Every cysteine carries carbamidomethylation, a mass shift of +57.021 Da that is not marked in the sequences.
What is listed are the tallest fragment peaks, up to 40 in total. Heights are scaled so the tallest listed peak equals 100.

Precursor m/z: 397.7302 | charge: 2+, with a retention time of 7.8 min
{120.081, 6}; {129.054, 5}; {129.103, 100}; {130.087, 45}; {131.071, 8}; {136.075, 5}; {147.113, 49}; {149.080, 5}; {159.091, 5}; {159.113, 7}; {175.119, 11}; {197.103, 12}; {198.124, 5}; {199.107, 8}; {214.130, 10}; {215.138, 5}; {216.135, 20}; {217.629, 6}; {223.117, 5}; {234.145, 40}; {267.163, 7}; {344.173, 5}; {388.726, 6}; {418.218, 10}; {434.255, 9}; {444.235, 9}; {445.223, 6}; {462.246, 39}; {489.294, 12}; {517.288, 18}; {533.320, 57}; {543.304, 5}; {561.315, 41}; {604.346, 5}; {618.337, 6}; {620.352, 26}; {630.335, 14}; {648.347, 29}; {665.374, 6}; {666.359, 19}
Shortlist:
#1 GFRSLSK (uncertain, 40%)
#2 FGRTVSK (outside chance, 20%)
#3 anything else (uncertain, 40%)
Different peptides fit this precursor.
Neutral mass: 793.446 Da
Ions assigned, taking the likeliest candidate: {"120.081": "imm(F)", "129.103": "y1-H2O+", "130.087": "y1-NH3+", "147.113": "y1+", "216.135": "y2-H2O+", "234.145": "y2+", "344.173": "b3-NH3+", "388.726": "p-H2O++", "533.320": "a5+", "543.304": "b5-H2O+", "561.315": "b5+", "620.352": "a6+", "630.335": "b6-H2O+", "648.347": "b6+"}

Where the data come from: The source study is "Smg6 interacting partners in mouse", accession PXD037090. Species sampled: Mus musculus. Sample conditions: material: testis lysate; treatment: immunoprecipitation with anti-SMG7. Protease for the digest: trypsin. Instrument used: LTQ Orbitrap Elite. Fragmentation used: HCD.